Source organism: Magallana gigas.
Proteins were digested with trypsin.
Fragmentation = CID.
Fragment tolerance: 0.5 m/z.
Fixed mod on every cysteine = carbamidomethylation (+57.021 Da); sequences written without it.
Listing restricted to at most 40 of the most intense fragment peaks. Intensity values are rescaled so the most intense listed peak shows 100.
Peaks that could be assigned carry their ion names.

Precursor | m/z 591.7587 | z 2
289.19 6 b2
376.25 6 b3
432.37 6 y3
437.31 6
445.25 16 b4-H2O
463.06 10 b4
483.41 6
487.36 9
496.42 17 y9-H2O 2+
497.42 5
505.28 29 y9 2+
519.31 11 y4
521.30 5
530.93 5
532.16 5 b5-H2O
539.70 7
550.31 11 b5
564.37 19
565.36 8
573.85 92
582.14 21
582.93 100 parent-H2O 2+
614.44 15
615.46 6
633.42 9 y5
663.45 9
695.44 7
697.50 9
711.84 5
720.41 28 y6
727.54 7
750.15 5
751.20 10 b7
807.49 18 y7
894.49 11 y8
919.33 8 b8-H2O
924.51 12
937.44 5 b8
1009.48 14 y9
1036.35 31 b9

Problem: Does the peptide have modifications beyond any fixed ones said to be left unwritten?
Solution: Yes. To be listed: acetylation on the N-terminus.

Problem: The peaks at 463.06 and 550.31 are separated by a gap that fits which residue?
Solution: The observed gap, 87.25, agrees with the residue mass of serine (S), 87.03.

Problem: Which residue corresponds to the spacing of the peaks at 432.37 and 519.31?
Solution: The gap amounts to 86.94; the matching residue is serine (S) at residue mass 87.03.

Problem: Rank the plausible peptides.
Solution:
#1 [Acetyl]-MDSSSNSWVK | near certain

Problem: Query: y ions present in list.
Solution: y3, y4, y5, y6, y7, y8 and y9.

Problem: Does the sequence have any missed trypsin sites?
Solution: No, none.